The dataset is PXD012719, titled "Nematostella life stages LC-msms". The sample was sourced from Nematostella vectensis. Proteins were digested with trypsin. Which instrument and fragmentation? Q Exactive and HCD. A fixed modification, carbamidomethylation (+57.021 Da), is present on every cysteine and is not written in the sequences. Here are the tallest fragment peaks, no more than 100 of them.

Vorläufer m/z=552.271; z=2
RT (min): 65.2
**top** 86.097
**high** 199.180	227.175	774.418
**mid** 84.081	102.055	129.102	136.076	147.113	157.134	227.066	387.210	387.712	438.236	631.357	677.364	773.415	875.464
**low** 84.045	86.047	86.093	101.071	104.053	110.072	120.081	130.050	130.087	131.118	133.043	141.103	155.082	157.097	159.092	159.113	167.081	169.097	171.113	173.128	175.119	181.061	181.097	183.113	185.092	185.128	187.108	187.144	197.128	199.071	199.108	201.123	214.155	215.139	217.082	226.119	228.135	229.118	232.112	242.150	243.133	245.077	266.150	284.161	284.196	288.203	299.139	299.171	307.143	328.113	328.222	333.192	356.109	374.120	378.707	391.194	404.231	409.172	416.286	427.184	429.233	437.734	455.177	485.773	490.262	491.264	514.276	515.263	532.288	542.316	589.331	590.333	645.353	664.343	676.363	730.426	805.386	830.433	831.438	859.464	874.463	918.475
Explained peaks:
147.113: y1 +K
333.192: y2 +W
404.231: y3 +A
532.288: y4 +Q
631.357: y5 +V
730.426: y6 +V
859.464: y7 +E
245.077: b2 +ED
374.120: b3 +E
129.102: y1-18
130.087: y1-17
514.276: y4-18
515.263: y4-17
227.066: b2-18
356.109: b3-18
455.177: b4-18
102.055: a1
217.082: a2
84.045: immonium E-18
84.081: immonium K-17
101.071: immonium Q
159.092: immonium W
Top candidate: EDEVVQAWK
Certainty: very high
Modifications: none | Elemental formula: C49H74N12O17 | Theoretical neutral mass: 1102.5295 Da | Explained intensity: 21% | Bonds covered: 7 of 8 | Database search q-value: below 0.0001 | Protein: Spectrin beta chain (NEMVEDRAFT_v1g165235, A7S1C0) | Location: 1866-1874 | Taxon: Nematostella vectensis | Residues whose order the peaks leave open: E1-D2
Another precursor seems to contribute: LITPSVVSER, charge 2, m/z 550.82; its peaks: y1 175.119, b2 227.175, b3 328.222, y3 391.194, y4 490.262, y5 589.331, y6 676.363, y7 773.415, y8 874.463